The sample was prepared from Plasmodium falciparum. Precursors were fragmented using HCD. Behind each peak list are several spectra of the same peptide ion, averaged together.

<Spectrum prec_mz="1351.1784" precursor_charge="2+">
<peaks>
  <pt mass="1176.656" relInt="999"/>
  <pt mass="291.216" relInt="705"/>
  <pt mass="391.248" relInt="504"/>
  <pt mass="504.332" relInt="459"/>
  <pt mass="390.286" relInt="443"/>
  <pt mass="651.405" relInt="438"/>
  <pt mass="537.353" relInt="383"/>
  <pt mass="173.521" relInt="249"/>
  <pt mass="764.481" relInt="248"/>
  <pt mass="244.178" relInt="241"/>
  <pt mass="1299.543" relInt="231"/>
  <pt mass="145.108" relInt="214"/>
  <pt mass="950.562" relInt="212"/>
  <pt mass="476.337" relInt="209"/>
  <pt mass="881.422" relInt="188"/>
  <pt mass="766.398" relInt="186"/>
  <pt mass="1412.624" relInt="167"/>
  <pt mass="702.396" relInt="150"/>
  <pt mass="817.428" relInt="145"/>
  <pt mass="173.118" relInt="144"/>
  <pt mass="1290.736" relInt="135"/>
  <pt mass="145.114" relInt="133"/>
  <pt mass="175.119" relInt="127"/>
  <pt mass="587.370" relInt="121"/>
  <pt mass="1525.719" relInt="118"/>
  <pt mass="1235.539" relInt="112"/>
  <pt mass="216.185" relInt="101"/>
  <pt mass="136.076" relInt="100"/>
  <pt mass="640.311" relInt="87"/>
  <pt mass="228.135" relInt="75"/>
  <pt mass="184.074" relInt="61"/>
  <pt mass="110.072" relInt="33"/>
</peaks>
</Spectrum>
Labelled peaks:
m/z 291.216: y1 +K[iTRAQ4plex]
m/z 390.286: y2 +V
m/z 537.353: y3 +F
m/z 764.481: y5 +LN
m/z 950.562: y6 +W
m/z 1176.656: y8 +PE
m/z 244.178: b1 +[iTRAQ4plex]-V
m/z 391.248: b2 +F
m/z 504.332: b3 +I
m/z 766.398: b5 +M[Oxidation]D
m/z 881.422: b6 +D
m/z 1299.543: b9 +C[Carbamidomethyl]EE
m/z 1412.624: b10 +I
m/z 1525.719: b11 +I
m/z 587.370: b4-64
m/z 702.396: b5-64
m/z 817.428: b6-64
m/z 1235.539: b9-64
m/z 216.185: a1
m/z 476.337: a3
m/z 228.135: int LN
m/z 640.311: int PEWLN
m/z 145.108: whole tag
Proposed sequence: [iTRAQ4plex]-VFIM[Oxidation]DDC[Carbamidomethyl]EEIIPEWLNFVK[iTRAQ4plex], 99%
PTMs: an iTRAQ 4-plex tag on the N-terminus, oxidation on M4, carbamidomethylation on C7 and an iTRAQ 4-plex tag on K19
Theoretical neutral mass: 2700.3423 Da